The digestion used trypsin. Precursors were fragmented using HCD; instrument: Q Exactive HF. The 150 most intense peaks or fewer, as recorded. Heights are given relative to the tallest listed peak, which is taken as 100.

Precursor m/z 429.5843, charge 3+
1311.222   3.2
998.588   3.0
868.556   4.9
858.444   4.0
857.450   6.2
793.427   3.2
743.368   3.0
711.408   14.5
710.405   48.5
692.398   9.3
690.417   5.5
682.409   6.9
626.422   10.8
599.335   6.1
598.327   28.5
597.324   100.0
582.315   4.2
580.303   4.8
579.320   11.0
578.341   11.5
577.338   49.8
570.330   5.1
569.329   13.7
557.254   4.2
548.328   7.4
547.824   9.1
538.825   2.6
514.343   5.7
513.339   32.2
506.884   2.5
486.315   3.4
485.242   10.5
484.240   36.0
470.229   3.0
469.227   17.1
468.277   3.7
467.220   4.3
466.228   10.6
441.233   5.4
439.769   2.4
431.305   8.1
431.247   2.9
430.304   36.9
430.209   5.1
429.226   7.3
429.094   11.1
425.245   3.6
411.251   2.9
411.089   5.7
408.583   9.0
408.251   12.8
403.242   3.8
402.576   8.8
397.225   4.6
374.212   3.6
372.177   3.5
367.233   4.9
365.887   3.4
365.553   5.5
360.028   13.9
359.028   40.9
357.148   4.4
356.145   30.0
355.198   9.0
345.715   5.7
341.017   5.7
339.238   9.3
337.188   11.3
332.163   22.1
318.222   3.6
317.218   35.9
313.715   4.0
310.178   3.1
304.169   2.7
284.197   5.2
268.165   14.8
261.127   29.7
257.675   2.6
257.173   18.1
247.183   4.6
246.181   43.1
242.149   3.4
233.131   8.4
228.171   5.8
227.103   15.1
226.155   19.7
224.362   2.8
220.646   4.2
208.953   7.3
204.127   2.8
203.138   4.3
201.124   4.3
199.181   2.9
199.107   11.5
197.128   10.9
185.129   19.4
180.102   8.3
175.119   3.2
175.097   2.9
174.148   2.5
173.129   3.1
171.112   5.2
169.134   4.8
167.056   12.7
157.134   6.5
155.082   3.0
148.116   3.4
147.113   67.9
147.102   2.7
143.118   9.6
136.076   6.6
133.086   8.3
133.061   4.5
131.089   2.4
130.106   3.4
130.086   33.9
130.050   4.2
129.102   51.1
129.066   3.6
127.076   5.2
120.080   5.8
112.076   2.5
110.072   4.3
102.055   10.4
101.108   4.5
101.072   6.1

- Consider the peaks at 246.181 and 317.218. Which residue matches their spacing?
  The spacing of 71.037 matches alanine (A), whose residue mass is 71.037.

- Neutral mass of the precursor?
  1285.731 Da. Working: subtract the proton mass 1.00728 from the m/z, then multiply by 3.

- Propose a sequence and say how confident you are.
  KPEELLM(ox)LAVK, very strong, 99%

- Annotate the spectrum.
  101.11 a1 | 102.06 imm E | 129.10 y1-H2O | 130.09 y1-NH3 | 130.11 y1-H2O iso1 | 131.09 y1-NH3 iso1 | 143.12 internal AV-CO | 147.11 y1 | 148.12 y1 iso1 | 157.13 internal LA-CO | 171.11 internal AV | 185.13 internal LA | 199.11 internal PE-CO | 226.16 b2 | 227.10 internal PE | 228.17 y2-H2O | 233.13 internal LM(ox)-CO | 246.18 y2 | 247.18 y2 iso1 | 261.13 internal LM(ox) | 284.20 internal LAV | 313.72 y6-CH4SO²⁺ | 317.22 y3 | 318.22 y3 iso1 | 332.16 internal M(ox)LA | 337.19 b3-H2O | 345.72 y6²⁺ | 355.20 b3 | 356.15 internal PEE | 357.15 internal PEE iso1 | 372.18 internal EEL | 374.21 internal LLM(ox) | 408.25 parent-CH4SO³⁺ | 408.58 parent-CH4SO³⁺ iso1 | 466.23 b4-H2O | 469.23 internal PEEL | 470.23 internal PEEL iso1 | 484.24 b4 | 485.24 b4 iso1 | 513.34 y5-CH4SO | 514.34 y5-CH4SO iso1 | 569.33 a5 | 570.33 a5 iso1 | 577.34 y5 | 578.34 y5 iso1 | 580.30 b5-NH3 | 582.32 internal PEELL | 597.32 b5 | 598.33 b5 iso1 | 599.34 b5 iso2 | 626.42 y6-CH4SO | 682.41 a6 | 690.42 y6 | 692.40 b6-H2O | 710.41 b6 | 711.41 b6 iso1 | 857.45 b7

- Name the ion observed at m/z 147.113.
  Assignment for m/z 147.113: y1, i.e. the last residue (K), charge 1+.

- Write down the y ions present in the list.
  y1, y2, y3, y5 and y6.

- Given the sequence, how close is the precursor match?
  The expected m/z is 429.5845, making the error -0.4 ppm.

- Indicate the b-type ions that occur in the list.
  b2, b3, b4, b5, b6 and b7.